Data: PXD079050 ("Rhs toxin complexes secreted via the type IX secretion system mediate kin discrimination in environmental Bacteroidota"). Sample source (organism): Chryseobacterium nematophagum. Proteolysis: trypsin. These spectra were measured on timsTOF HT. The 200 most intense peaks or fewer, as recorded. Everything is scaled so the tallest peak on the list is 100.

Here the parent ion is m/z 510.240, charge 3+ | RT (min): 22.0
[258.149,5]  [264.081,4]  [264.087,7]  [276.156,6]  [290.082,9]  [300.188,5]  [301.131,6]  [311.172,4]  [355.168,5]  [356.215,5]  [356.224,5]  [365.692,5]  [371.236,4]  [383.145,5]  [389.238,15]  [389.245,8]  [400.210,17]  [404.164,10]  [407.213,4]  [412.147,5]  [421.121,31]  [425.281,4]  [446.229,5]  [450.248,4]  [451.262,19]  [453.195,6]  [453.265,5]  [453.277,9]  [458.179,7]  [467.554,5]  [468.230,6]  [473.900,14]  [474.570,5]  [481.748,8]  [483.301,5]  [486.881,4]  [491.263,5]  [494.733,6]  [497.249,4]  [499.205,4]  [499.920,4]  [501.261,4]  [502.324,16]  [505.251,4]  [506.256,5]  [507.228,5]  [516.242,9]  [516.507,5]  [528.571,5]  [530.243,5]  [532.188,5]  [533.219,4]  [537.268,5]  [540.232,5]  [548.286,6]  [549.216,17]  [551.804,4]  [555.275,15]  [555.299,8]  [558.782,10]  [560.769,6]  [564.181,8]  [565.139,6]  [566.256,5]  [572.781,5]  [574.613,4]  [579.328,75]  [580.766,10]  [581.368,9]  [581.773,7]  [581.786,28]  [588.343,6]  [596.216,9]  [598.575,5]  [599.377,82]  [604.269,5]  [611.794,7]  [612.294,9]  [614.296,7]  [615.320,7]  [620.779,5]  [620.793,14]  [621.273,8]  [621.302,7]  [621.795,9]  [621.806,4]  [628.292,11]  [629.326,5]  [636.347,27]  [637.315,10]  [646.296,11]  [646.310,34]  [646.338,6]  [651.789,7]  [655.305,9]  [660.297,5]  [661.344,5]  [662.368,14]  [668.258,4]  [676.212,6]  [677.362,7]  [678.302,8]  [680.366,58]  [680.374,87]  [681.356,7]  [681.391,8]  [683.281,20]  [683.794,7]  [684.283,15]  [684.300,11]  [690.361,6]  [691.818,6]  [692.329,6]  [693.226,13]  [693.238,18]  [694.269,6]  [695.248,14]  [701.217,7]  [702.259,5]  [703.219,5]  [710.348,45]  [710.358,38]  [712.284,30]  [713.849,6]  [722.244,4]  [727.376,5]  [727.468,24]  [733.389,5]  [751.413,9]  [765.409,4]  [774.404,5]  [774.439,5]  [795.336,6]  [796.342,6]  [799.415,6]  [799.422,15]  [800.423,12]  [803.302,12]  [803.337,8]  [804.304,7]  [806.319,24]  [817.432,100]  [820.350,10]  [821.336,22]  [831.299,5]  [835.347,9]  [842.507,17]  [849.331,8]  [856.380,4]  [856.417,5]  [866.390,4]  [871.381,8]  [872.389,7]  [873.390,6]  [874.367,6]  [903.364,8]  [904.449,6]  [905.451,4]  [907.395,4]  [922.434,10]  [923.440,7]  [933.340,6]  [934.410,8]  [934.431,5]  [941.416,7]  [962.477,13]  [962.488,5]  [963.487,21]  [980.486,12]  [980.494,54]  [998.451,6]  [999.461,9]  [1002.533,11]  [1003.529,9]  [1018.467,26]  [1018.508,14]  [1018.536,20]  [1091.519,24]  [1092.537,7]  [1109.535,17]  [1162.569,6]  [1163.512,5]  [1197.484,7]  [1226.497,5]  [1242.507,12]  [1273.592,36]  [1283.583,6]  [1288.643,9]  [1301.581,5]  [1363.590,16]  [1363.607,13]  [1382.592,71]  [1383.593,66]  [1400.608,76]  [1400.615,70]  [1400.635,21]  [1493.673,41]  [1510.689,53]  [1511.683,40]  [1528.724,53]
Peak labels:
451.262: y3 +YLR
579.328: y4 +Q
680.374: y5 +T
817.432: y6 +H
980.494: y7 +Y
1109.535: y8 +E
555.275: y8^2+
620.793: y9^2+ +M
1400.608: y10 +C(+57.02)
549.216: b4
712.284: b5 +Y
849.331: b6 +H
662.368: y5-H2O
799.422: y6-H2O
400.210: y6-H2O^2+
962.477: y7-H2O
481.748: y7-H2O^2+
1091.519: y8-H2O
611.794: y9-H2O^2+
1382.592: y10-H2O
532.188: b4-NH3
694.269: b5-H2O
695.248: b5-NH3
684.283: a5
421.121: int. C(+57.02)ME
612.294: y9-H2O^2+ isotope
800.423: y6-H2O isotope
1383.593: y10-H2O isotope
Best hit: KC(+57.02)MEYHTQYLR
Probability correct: 0.99
Other candidates: -
Modified residues: carbamidomethylation on C2
Calculated mass: 1527.6963 Da
Matched intensity: 32%
Backbone bonds with an ion: 8 of 10
Residues whose order the peaks leave open: Y9-R11